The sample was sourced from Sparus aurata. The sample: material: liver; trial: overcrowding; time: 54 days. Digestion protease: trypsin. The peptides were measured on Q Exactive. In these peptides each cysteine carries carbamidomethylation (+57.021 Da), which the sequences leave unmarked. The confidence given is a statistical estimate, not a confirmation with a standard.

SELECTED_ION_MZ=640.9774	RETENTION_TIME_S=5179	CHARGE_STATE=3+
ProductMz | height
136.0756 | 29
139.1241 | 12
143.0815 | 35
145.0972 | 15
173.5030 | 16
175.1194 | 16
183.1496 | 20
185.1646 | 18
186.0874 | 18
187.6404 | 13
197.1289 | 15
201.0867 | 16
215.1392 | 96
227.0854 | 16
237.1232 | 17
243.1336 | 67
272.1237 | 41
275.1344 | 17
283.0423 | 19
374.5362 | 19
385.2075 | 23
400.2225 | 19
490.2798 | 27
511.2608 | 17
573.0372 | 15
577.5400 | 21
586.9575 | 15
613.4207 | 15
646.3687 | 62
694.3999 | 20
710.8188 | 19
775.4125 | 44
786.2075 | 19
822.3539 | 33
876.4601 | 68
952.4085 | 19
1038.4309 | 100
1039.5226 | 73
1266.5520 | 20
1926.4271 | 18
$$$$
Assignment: AAELVTANLSEYESHMR (confidence 90%)
PTMs: none
Monoisotopic mass: 1919.9047 Da
Precursor error: +2.9 ppm
Share of listed intensity explained: 24%
Bonds covered: 6 of 16
Source protein: Selenocysteine lyase (SCLY, A0A671W1B2)
Organism: Sparus aurata
Observed mass: 1919.910 Da
Assignments: y1 = 175.1194, y6 = 822.3539, y8 = 1038.4309, b2 = 143.0815, b3 = 272.1237, b4 = 385.2075, Imm-Y = 136.0756
Probably mixed in: LEYTEGVAMLR (2+), giving b2 = 243.1336, y4 = 490.2798, y6 = 646.3687, y7 = 775.4125, y8 = 876.4601, y9 = 1039.5226